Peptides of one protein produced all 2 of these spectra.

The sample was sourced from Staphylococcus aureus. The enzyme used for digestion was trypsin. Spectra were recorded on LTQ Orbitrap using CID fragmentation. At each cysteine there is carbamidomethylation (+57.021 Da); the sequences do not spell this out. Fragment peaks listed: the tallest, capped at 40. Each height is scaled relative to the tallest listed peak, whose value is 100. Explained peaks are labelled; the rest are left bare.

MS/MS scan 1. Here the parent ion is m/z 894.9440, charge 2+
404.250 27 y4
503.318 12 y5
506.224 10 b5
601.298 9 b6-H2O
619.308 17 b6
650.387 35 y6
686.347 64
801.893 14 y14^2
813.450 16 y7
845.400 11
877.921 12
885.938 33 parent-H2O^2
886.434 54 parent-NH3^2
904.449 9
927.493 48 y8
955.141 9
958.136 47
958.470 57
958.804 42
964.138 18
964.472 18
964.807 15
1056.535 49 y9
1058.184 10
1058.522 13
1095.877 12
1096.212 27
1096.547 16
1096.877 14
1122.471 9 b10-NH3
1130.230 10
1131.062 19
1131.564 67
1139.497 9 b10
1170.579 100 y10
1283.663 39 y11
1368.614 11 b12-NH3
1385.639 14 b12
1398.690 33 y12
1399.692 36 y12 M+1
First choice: VSGFDLNENYFVSGLK [confident, 99%]

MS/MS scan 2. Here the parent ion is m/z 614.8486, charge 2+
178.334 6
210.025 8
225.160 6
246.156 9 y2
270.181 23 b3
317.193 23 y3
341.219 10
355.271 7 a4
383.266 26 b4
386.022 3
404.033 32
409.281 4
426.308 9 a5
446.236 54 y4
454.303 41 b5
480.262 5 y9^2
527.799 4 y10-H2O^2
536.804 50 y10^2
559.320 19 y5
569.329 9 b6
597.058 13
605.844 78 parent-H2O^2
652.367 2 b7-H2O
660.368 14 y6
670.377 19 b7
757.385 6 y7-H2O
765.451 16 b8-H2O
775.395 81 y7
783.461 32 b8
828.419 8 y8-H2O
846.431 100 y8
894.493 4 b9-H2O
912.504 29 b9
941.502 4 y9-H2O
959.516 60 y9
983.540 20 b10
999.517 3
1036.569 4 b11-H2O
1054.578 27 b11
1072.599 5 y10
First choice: GVIIADTIEAAR [confident, 99%]

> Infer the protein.
Phosphoribosylamine--glycine ligase (purD, P65895).

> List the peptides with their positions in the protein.
GVIIADTIEAAR (153-164), VSGFDLNENYFVSGLK (344-359).

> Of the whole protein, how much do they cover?
That is 28 of 415 residues, so 7%.